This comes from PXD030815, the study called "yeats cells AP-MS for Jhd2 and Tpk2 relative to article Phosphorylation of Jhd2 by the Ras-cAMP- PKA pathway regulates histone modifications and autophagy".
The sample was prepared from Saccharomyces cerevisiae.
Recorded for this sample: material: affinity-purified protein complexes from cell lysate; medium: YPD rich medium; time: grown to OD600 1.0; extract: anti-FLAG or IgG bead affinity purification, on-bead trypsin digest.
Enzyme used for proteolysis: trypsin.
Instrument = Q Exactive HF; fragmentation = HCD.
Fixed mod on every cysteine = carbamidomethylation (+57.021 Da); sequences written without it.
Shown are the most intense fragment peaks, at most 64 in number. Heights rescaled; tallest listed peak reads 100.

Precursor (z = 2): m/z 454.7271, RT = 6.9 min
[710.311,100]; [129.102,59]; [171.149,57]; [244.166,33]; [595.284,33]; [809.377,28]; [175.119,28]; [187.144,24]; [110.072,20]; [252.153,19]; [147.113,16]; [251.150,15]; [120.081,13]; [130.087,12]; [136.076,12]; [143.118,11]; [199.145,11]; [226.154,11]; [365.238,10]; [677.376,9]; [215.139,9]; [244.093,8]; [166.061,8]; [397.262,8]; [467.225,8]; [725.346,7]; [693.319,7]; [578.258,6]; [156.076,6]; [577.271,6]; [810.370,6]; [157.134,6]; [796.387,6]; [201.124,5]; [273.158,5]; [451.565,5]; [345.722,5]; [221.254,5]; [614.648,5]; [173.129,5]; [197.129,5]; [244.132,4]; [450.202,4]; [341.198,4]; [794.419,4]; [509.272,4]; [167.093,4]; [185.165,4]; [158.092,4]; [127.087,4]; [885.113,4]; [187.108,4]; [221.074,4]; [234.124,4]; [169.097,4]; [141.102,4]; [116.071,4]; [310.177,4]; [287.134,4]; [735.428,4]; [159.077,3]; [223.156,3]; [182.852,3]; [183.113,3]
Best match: VVDQYER
Chance of being right: 99%
Mods: none
Elemental formula: C39H61N11O14
Explained intensity: 42%
Source protein: Histidine biosynthesis trifunctional protein (HIS4, P00815)
Taxon: Saccharomyces cerevisiae
Fragment annotation:
136.076,immonium Y
158.092,y1-NH3
171.149,a2
175.119,y1
199.145,b2
244.093,DQ internal
287.134,y2-NH3
450.202,y3-NH3
467.225,y3
577.271,y4-H2O
578.258,y4-NH3
595.284,y4
710.311,y5
809.377,y6